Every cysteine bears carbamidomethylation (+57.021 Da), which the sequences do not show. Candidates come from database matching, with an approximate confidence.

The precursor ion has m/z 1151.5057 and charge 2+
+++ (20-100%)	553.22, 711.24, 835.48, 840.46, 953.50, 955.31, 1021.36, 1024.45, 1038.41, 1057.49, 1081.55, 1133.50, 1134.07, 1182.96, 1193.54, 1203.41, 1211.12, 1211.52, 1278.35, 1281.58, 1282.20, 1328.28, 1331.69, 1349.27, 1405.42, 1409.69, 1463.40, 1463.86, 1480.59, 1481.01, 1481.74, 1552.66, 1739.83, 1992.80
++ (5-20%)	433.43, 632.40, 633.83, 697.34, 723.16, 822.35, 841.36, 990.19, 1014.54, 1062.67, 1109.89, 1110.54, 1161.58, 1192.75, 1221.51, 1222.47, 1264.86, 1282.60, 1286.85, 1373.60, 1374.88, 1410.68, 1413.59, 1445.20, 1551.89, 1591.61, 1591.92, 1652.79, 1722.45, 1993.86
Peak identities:
553.22 y5
711.24 y7
840.46 y8
953.50 y9
1024.45 y10
1081.55 y11
1281.58 y13
1409.69 y14
1480.59 y15
1551.89 y16
1652.79 y17
1739.83 y18
822.35 b9
1021.36 b11
1221.51 b13
1278.35 b14
1591.61 b17
1992.80 b22
1203.41 b13-H2O
723.16 a8
632.40 b7-H2O or y13-H2O++
1193.54 y12-NH3 or a13
841.36 y8 M+1
1222.47 b13 M+1
1410.68 y14 M+1
1993.86 b22 M+1
ID: SAGSEMSTAAQAEGAIEGTGADYK
Conf.: 99%
Modifications: none
Theoretical neutral mass: 2301.0067 Da
Mass error: -4.3 ppm
Intensity explained: 49%
Cleavages seen: 13 of 23
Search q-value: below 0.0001
Species: Prymnesium parvum
Measured neutral mass: 2300.997 Da

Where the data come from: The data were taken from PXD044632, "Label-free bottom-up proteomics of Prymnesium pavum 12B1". The sample was taken from Prymnesium parvum. Sample conditions: strain: 12B1; material: lyophilized cell pellet; extract: tryptic peptides (urea/SDS lysate). Digestion was done with trypsin. Tandem mass spectra were obtained on Orbitrap Fusion by means of CID fragmentation. Fragment masses are of low resolution, good to about 0.5 m/z.